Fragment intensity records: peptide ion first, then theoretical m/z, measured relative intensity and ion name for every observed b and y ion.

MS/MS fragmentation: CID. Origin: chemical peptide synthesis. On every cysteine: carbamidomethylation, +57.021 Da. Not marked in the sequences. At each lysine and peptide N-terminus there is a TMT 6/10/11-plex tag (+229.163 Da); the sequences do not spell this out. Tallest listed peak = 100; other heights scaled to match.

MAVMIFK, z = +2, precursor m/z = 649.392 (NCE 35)
361.2107 = 42 b1
376.2757 = 31 y1
432.2478 = 72 b2
523.3442 = 73 y2
531.3162 = 88 b3
636.4282 = 45 y3
662.3567 = 53 b4
767.4687 = 100 y4
775.4408 = 48 b5
866.5371 = 52 y5
922.5092 = 18 b6
937.5742 = 57 y6

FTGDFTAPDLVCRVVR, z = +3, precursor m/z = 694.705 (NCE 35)
265.1821 = 1 y4++
274.1874 = 1 y2
373.2558 = 2 y3
377.2386 = 5 b1
394.7316 = 2 y6++
451.2737 = 100 y7++
478.2863 = 3 b2
508.7871 = 1 y8++
529.3569 = 1 y4
535.3077 = 3 b3
557.3135 = 9 y9++
592.8320 = 5 y10++
643.3559 = 2 y11++
650.3347 = 51 b4
716.8901 = 96 y12++
774.4036 = 2 y13++
797.4031 = 7 b5
802.9143 = 4 y14++
853.4382 = 14 y15++
855.4296 = 7 b13++
898.4508 = 7 b6
901.5400 = 3 y7
904.9637 = 6 b14++
954.4980 = 46 b15++
969.4879 = 15 b7
1113.6198 = 2 y9
1181.5676 = 23 b9
1184.6569 = 1 y10

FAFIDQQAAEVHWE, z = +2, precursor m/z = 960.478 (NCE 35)
334.1397 = 4 y2
377.2386 = 5 b1
448.2757 = 6 b2
471.1987 = 20 y3
485.2249 = 1 y8++
570.2671 = 7 y4
595.3442 = 13 b3
699.3097 = 5 y5
708.4282 = 15 b4
770.3468 = 4 y6
772.3624 = 8 y13++
793.9119 = 100 b12++
823.4551 = 50 b5
841.3839 = 6 y7
886.9515 = 83 b13++
969.4424 = 1 y8
1079.5723 = 16 b7
1097.5011 = 8 y9
1150.6094 = 15 b8
1212.5280 = 5 y10
1221.6465 = 12 b9
1325.6121 = 3 y11
1350.6891 = 32 b10
1449.7576 = 51 b11
1472.6804 = 2 y12
1543.7175 = 2 y13
1586.8164 = 2 b12